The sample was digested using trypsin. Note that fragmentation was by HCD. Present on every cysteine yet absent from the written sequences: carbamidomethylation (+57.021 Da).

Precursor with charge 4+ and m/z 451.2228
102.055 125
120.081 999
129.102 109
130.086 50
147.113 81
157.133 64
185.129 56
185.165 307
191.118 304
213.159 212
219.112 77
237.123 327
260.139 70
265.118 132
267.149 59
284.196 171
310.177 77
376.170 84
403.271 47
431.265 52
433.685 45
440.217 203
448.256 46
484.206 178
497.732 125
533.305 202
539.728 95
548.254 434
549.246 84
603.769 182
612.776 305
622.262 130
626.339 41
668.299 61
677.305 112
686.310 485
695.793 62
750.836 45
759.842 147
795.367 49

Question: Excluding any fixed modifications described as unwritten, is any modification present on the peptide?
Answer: No reportable modification.

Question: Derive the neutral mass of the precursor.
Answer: Using (m/z − 1.00728) × 4, the mass is 1800.862 Da.

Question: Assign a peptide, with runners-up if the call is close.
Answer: VLAFFETDMERRCK
How sure: very high
Other contenders: none in contention

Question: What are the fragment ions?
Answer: y1 at 147.11, y4++ at 310.18, y6++ at 440.22, y7++ at 497.73, y8++ at 548.25, y9++ at 612.78, y10++ at 686.31, y11++ at 759.84, y12++ at 795.37, b2 at 213.16, b3 at 284.20, b4 at 431.27, y1-H2O at 129.10, y1-NH3 at 130.09, y9-H2O++ at 603.77, y10-H2O++ at 677.31, y11-H2O++ at 750.84, a2 at 185.17, a4 at 403.27, LA-CO internal at 157.13, LA internal at 185.13, AF-CO internal at 191.12, AF internal at 219.11, imm E at 102.06, imm F at 120.08

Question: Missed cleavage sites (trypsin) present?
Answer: 2, after R11 and R12.

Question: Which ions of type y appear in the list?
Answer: y1, y4, y6, y7, y8, y9, y10, y11 and y12.

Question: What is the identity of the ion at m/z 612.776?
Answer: m/z 612.776 is assigned as y9++, that is, the last 9 residues (ETDMERRCK), charge 2+.